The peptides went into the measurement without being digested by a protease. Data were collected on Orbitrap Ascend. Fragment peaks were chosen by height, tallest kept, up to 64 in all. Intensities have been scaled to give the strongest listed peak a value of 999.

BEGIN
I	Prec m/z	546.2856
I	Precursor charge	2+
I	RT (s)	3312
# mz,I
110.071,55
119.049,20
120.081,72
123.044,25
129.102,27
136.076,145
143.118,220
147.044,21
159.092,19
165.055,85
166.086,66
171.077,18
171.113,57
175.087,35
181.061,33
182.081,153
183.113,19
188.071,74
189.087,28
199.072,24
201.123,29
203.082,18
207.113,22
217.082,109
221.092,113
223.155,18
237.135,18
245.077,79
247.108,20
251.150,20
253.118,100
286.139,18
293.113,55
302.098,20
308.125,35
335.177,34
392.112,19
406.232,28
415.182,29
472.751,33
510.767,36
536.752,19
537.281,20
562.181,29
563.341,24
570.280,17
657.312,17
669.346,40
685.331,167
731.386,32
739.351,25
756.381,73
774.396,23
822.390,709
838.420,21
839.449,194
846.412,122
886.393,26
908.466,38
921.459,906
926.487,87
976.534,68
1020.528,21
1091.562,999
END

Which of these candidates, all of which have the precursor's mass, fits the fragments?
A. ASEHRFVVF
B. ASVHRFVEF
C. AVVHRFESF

AVVHRFESF (C). Looking at matched b and y ions, we get 4 for A, 4 for B and 11 for C.

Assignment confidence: 99%
Annotation: 1091.562 [p] | 921.459 [y7] | 822.390 [y6] | 143.118 [a2] | 839.449 [b7] | 685.331 [y5] | 217.082 [internal ES] | 253.118 [y2] | 926.487 [b8] | 120.081 [imm(F)] | 166.086 [y1] | 171.113 [b2] | 110.071 [imm(H)] | 908.466 [b8-H2O] | 510.767 [y8 2+] | 189.087 [internal ES-CO] | 199.072 [internal ES-H2O] | 563.341 [b5] | 1020.528 [y8] | 537.281 [p-H2O 2+] | 237.135 [internal VH] | 570.280 [internal HRFE]